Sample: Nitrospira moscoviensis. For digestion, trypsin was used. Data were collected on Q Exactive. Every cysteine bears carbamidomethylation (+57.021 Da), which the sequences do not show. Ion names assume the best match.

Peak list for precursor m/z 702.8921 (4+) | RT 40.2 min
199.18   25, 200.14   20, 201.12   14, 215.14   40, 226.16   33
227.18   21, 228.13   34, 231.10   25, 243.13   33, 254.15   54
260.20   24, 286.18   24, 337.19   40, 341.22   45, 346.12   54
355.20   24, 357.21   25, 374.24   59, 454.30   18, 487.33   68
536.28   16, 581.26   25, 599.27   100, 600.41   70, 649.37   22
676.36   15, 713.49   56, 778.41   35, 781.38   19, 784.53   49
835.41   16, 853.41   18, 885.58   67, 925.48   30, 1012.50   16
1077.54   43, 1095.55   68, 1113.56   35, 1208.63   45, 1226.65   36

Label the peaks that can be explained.
260.20 = y2; 374.24 = y3; 487.33 = y4; 600.41 = y5; 713.49 = y6; 784.53 = y7; 885.58 = y8; 243.13 = b2; 649.37 = b6; 778.41 = b7; 925.48 = b8; 1113.56 = b10; 1226.65 = b11; 357.21 = y3-NH3; 1095.55 = b10-H2O; 1208.63 = b11-H2O; 215.14 = a2; 199.18 = int. II-CO; 200.14 = int. LN-CO; 201.12 = int. VT; 227.18 = int. II; 228.13 = int. LN; 231.10 = int. TE; 254.15 = int. PGV; 286.18 = int. TAI; 341.22 = int. ILN; 346.12 = int. TED; 355.20 = int. PGVT; 454.30 = int. IILN; 599.27 = int. PGVTED

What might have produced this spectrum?
IEGVLHEFSTIPGVTEDVTAIILNIK
Estimated confidence: confident

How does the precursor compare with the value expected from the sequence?
Using the theoretical m/z of 702.8903, one obtains an error of +2.6 ppm.